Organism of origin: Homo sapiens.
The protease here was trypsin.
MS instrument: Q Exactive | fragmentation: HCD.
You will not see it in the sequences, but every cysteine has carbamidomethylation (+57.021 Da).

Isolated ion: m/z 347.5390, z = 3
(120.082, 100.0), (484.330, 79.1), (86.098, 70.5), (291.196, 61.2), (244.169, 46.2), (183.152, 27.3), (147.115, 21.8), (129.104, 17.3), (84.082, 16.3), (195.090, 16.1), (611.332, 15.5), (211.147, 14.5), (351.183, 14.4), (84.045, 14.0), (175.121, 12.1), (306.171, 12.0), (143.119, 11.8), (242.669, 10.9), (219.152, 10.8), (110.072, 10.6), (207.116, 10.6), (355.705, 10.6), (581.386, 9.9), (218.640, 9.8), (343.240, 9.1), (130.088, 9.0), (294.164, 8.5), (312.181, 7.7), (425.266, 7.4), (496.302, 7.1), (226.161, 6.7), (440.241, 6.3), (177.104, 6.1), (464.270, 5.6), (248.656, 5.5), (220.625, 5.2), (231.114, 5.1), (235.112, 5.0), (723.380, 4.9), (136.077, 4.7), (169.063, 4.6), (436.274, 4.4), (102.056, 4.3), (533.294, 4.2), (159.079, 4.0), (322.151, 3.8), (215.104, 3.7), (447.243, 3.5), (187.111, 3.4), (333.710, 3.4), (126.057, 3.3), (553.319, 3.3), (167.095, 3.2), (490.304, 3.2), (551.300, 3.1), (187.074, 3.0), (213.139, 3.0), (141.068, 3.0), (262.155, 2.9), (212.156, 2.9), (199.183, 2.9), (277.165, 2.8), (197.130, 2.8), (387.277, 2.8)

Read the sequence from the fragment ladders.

From precursor m/z 347.5390 and charge 3+, the neutral mass comes to 1039.595 Da.

y series, read from the C-terminus, starting from water plus a proton (19.018):
y1 147.115: +128.097 = K
y2 244.169: +97.054 = P
y3 343.240: +99.071 = V
y4 490.304: +147.064 = F
What is left from the last y ion to MH+: 550.30 = a gap, not read here

b series, read from the N-terminus, starting from a proton (1.007):
b2 195.090: +194.083 = a gap consistent with G + H
b3 294.164: +99.074 = V
b4 351.183: +57.019 = G
b5 464.270: +113.087 = L/I
b6 551.300: +87.030 = S

These singly charged ions give only part of the sequence: [gap 194.083]VGLSFVPK. L is written for L/I.

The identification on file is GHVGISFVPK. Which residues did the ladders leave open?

- GH: calculated 194.080, observed 194.083
The whole peptide comes to 1039.581 Da, against 1039.595 measured.

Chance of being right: 99%
Fragment matches: 84.082 [imm K-NH3], 86.098 [imm L/I], 110.072 [imm H], 120.082 [imm F], 129.104 [y1-H2O+], 130.088 [y1-NH3+], 147.115 [y1+], 167.095 [a2+], 195.090 [b2+], 244.169 [y2+], 294.164 [b3+], 343.240 [y3+], 351.183 [b4+], 436.274 [a5+], 464.270 [b5+], 490.304 [y4+], 533.294 [b6-H2O+], 551.300 [b6+]